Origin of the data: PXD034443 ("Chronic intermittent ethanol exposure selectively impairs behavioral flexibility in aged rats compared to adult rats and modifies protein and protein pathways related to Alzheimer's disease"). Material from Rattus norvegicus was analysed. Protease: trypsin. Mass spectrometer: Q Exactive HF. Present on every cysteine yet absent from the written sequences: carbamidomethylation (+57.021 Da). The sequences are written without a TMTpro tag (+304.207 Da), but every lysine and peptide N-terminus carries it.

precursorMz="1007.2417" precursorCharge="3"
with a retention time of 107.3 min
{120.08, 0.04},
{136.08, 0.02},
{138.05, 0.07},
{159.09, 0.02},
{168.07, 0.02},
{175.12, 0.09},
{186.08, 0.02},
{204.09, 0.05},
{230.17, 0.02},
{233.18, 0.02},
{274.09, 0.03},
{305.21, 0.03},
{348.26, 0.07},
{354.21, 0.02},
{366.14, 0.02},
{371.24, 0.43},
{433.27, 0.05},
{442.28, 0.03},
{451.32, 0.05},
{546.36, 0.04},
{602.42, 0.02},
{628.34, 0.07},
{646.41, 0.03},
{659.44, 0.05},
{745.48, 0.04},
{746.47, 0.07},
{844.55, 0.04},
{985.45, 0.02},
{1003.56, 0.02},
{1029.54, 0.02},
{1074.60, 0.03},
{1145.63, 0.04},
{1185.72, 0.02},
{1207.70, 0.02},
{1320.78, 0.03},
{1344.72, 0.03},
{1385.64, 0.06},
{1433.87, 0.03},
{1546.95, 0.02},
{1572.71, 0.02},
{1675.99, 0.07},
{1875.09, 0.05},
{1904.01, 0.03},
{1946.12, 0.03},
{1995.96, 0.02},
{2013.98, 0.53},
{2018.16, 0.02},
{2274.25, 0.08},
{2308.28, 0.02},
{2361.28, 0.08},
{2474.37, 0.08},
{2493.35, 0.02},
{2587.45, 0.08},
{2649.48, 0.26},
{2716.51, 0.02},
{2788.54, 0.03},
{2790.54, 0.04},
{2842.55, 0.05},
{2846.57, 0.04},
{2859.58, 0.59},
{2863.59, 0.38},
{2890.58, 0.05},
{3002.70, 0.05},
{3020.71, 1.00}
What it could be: not identified
Precursor neutral mass: 3018.703 Da